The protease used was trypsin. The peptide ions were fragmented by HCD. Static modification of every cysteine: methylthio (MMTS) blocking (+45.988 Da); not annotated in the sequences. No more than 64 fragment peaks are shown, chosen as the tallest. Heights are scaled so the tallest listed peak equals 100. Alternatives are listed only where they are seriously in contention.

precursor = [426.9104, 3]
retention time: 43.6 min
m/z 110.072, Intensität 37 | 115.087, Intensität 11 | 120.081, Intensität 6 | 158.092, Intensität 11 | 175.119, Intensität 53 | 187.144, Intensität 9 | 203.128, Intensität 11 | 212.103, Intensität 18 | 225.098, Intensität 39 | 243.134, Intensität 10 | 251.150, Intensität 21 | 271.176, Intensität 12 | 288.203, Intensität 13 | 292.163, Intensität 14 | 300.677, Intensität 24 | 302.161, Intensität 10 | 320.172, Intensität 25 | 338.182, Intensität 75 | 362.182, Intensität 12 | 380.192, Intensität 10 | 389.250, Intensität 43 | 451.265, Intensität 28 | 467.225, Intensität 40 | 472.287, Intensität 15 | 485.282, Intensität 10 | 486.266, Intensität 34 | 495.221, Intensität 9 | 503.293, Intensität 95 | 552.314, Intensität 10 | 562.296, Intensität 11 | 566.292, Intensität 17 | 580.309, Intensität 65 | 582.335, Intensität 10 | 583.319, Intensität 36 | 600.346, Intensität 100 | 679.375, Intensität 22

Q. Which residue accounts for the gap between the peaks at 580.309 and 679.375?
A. A residue mass of 99.068, that of valine (V), matches the observed gap of 99.066.

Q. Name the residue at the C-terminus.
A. R, arginine.

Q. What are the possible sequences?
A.
* ISHLEVPNTLR | very strong

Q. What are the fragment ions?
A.
  175.119 y1
  288.203 y2
  389.250 y3
  503.293 y4
  600.346 y5
  300.677 y5^2+
  583.319 y10^2+
  338.182 b3
  451.265 b4
  580.309 b5
  679.375 b6
  158.092 y1-NH3
  271.176 y2-NH3
  485.282 y4-H2O
  486.266 y4-NH3
  582.335 y5-H2O
  292.163 y5-NH3^2+
  320.172 b3-H2O
  562.296 b5-H2O
  552.314 a5
  212.103 int(PN)
  225.098 int(SH)
  243.134 int(LE)
  251.150 int(HL)
  362.182 int(HLE-H2O)
  380.192 int(HLE)
  467.225 int(SHLE)
  110.072 imm. H

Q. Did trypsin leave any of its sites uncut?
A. Zero.

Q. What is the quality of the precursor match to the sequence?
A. Since the calculated m/z is 426.9103, the error works out to +0.1 ppm.

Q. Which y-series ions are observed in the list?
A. y1, y2, y3, y4, y5 and y10.

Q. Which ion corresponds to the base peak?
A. The ion y5 accounts for m/z 600.346: the last 5 residues (PNTLR), charge 1+.